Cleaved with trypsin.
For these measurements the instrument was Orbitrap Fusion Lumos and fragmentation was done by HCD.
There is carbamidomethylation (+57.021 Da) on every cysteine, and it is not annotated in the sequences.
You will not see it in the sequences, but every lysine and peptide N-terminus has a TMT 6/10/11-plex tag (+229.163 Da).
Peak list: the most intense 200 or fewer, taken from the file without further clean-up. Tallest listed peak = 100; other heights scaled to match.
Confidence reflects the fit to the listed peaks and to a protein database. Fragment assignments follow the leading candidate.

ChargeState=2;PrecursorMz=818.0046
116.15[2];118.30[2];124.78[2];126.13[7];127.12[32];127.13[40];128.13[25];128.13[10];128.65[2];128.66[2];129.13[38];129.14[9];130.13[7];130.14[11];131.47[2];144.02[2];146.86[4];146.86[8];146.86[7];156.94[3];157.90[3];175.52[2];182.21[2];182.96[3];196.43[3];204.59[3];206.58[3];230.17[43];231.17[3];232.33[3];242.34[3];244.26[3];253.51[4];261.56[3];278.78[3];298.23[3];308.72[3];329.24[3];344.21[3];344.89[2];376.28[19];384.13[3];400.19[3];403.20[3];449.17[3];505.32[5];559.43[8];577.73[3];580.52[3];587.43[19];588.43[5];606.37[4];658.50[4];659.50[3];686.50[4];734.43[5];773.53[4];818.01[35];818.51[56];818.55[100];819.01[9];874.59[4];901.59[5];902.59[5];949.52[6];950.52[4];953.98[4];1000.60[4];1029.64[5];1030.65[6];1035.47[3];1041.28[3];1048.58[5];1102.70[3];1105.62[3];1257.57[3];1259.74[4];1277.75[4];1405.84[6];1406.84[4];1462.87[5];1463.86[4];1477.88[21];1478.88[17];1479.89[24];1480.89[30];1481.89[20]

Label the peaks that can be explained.
376.28 y1, 505.32 y2, 606.37 y3, 734.43 y4, 949.52 y6, 1048.58 y7, 587.43 b1, 686.50 b2, 773.53 b3, 901.59 b4, 1029.64 b5, 1259.74 b7, 559.43 a1, 658.50 a2, 818.01 precursor^2+, 230.17 intact tag, 126.13 reporter ion, 127.12 reporter ion, 127.13 reporter ion, 128.13 reporter ion, 128.13 reporter ion, 129.13 reporter ion, 129.14 reporter ion, 130.13 reporter ion, 130.14 reporter ion, 231.17 intact tag isotope, 588.43 b1 isotope, 818.51 precursor^2+ isotope, 819.01 precursor^2+ 2nd isotope, 902.59 b4 isotope, 950.52 y6 isotope, 1030.65 b5 isotope

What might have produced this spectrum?
KVSQQTEK
Confidence in the match: 99%

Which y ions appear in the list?
y1, y2, y3, y4, y6 and y7.

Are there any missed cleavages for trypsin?
No cut occurred after K1, so the count is 1.

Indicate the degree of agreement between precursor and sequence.
Against the calculated m/z of 818.0059, the error is -1.5 ppm.